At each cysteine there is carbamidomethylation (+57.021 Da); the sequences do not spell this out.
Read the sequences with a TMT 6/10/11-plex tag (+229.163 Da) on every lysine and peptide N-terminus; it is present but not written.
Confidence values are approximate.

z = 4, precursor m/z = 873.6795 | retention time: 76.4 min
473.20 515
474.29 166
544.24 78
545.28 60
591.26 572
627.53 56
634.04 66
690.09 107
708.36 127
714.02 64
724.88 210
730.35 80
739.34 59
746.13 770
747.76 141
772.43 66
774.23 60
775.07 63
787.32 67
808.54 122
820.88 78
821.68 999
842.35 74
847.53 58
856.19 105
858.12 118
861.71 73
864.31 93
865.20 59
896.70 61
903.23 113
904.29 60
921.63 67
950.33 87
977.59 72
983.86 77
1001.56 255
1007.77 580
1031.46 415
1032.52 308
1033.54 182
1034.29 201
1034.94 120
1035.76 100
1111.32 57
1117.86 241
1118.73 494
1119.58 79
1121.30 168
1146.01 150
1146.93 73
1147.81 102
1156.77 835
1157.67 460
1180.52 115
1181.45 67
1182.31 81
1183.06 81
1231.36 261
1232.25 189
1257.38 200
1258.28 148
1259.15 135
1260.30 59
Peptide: SEGAAEEQPEPAPAPEQEAAAPGPAAGGEAPK plus a sodium ion in place of a proton (+21.982 Da), site not determined (40%)
Measured neutral mass: 3490.689 Da
Labelled peaks:
  473.20 y2
  474.29 y2 isotope
  544.24 y3
  730.35 y5
  774.23 b6
  787.32 y6
  903.23 b7
  904.29 b7 isotope
  950.33 y18++
  1031.46 b8
  1032.52 b8 isotope
  1034.29 y20++
  1111.32 b9-NH3
  1117.86 y22++
  1121.30 b20++
  1156.77 b21++
  1180.52 y11
  1181.45 y11 isotope
  1182.31 y23++
  1231.36 y24++
  1257.38 b10
  1258.28 b10 isotope

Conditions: The study covers Homo sapiens and Mus musculus. The study asks how loss or mutation of the proteasome shuttle UBQLN2, linked to familial ALS/FTD, changes the proteome of mouse neural tissue. This dataset is one TMT10-plex of hippocampus from Ubqln2 knockout and wild-type littermate male mice. It was split into 12 high-pH reversed-phase fractions, each analysed by SPS-MS3. Conditions of this sample: material: hippocampus; tmt channels: Ubqln2 knockout and wild type littermates mixed; method: TMT10-plex SPS-MS3, Orbitrap Fusion; fraction: 4. The digesting enzyme was trypsin. Fragmentation | CID. The fragment scans are low resolution (about ±0.5 m/z).